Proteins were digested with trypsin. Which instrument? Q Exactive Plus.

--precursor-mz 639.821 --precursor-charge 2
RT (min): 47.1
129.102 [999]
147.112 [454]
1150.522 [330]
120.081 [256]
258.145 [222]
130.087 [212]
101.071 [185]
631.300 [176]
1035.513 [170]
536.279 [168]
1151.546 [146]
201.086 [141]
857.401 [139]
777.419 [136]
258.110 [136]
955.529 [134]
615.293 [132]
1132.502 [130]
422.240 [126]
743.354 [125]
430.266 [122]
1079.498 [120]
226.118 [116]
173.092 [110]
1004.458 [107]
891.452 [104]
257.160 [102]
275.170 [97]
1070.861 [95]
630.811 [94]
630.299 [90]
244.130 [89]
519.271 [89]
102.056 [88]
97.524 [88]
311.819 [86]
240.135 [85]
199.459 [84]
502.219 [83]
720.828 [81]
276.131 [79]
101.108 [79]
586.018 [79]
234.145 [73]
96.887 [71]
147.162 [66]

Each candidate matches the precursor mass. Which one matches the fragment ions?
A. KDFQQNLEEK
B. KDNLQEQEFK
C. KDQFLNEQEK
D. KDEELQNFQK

D
Ion types: b and y; matched: 4 for A, 4 for B, 4 for C and 13 for D.

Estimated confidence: 0.99
Peak identities: 101.071 Imm-Q, 101.108 a1, 102.056 Imm-E, 120.081 Imm-F, 129.102 y1-H2O, 130.087 y1-NH3, 147.112 y1, 226.118 b2-H2O, 244.130 b2, 257.160 y2-H2O, 258.145 y2-NH3, 275.170 y2, 276.131 internal FQ, 422.240 y3, 502.219 b4, 536.279 y4, 615.293 b5, 630.811 p-H2O^2, 631.300 p-NH3^2, 743.354 b6, 777.419 y6, 857.401 b7, 1004.458 b8, 1035.513 y8, 1150.522 y9